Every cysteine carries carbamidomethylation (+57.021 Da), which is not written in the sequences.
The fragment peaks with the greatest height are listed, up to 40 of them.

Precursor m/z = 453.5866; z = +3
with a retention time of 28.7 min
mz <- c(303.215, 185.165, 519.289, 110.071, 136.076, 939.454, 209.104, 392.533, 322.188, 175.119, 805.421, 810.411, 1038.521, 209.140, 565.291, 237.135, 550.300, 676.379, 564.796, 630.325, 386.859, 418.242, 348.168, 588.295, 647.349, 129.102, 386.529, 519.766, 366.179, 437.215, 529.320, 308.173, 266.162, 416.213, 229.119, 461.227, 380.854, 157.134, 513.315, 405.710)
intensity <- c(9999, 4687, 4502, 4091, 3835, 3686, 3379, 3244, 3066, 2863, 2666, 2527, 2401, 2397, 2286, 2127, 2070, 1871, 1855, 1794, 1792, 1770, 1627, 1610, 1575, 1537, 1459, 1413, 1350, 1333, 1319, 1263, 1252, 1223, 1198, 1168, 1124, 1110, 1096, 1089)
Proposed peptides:
- LVQNVEYTHKK (good, 90%)
Intensity explained: 26%
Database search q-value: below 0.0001
From protein: Elongation factor G (fusA, P9WNM7)
Protein positions: 494-504
Protein's organism: Mycobacterium tuberculosis
Order not shown by the fragments: L1-V5, T8-K11
Fragment assignments: 185.165 a2, 110.071 immonium H, 136.076 immonium Y, 805.421 y6, 565.291 y9-NH3++, 676.379 y5, 564.796 y9-H2O++, 129.102 y1-H2O, 513.315 y4

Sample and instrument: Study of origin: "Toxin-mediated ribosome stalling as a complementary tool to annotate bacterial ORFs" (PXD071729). This sample is of Mycobacterium tuberculosis H37Rv origin. Cleaved with trypsin. Measured on Orbitrap Eclipse.